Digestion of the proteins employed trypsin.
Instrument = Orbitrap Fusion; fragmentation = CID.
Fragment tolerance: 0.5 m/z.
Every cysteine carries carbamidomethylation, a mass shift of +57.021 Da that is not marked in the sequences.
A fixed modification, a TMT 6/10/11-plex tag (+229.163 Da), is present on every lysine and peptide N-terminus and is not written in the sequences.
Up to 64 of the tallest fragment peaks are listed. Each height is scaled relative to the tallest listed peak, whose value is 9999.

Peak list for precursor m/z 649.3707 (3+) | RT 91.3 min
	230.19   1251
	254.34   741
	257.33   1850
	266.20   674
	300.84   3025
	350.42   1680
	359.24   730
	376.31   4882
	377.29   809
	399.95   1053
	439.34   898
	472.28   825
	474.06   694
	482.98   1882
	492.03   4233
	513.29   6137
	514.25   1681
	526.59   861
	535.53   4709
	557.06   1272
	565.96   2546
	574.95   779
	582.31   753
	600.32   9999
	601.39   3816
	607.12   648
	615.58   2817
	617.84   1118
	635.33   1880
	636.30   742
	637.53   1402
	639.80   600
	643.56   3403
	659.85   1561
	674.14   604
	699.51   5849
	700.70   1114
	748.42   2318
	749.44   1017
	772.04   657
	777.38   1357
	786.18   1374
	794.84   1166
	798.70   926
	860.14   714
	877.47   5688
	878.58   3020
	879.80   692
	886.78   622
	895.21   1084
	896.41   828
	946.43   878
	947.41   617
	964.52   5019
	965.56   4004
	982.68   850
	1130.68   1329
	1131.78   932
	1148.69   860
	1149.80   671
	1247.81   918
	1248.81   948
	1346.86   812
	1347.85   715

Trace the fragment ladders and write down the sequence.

The precursor ion at m/z 649.3707 carries charge 3+, so its neutral mass is 1945.090 Da.

y ladder (C-terminus first), start = water + proton (19.018):
y1 376.31: +357.29 = K(+229.16)
y2 513.29: +136.98 = H
y3 600.32: +87.03 = S
y4 699.51: +99.19 = V
y(n) 982.68: +283.17 = a gap (could be P + W, in either order)
From the last y ion to the whole peptide (MH+): 963.42 = an unresolved gap

Series: b; read from: N-terminus; start: a proton (1.007):
b2 472.28: +471.27 = a gap (could be E + L/I, or N + Q, after taking off the terminal +229.16, in either order)
b3 635.33: +163.05 = Y
b4 748.42: +113.09 = L/I
b5 877.47: +129.05 = E
b6 964.52: +87.05 = S
b8 1148.69: +184.17 = a gap (could be A + L/I, or P + S, in either order)
b10 1346.86: +198.17 = a gap (could be P + T, or V + V, in either order)
The gap from the last b ion to the whole peptide (MH+, less water) is 581.23, which corresponds to an unresolved gap

Between the cleavages of b 1148.69 and y 699.51, by the precursor mass: 98.90 = V

That gives [gap 471.27]YLES[gap 184.17]VVSHK; these steps do not settle the rest. L is written for L/I.

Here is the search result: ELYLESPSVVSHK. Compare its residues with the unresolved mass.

- [TMT6plex]-EL: calculated 471.290, observed 471.27
- PS: calculated 184.085, observed 184.17
The whole peptide comes to 1945.093 Da, against 1945.090 measured.

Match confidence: 0.99
Fragment annotation: 376.31 y1; 513.29 y2; 257.33 y2++; 600.32 y3; 300.84 y3++; 699.51 y4; 350.42 y4++; 399.95 y5++; 982.68 y7; 492.03 y7++; 535.53 y8++; 794.84 y12++; 472.28 b2; 635.33 b3; 748.42 b4; 877.47 b5; 439.34 b5++; 964.52 b6; 1148.69 b8; 574.95 b8++; 1346.86 b10; 674.14 b10++; 786.18 b12++; 582.31 y3-H2O; 565.96 b8-H2O++; 615.58 b9-H2O++; 482.98 b6++ or y7-H2O++; 643.56 prec-H2O+++; 377.29 y1 isotope; 514.25 y2 isotope; 601.39 y3 isotope; 636.30 b3 isotope; 700.70 y4 isotope; 749.44 b4 isotope; 878.58 b5 isotope; 1149.80 b8 isotope; 1347.85 b10 isotope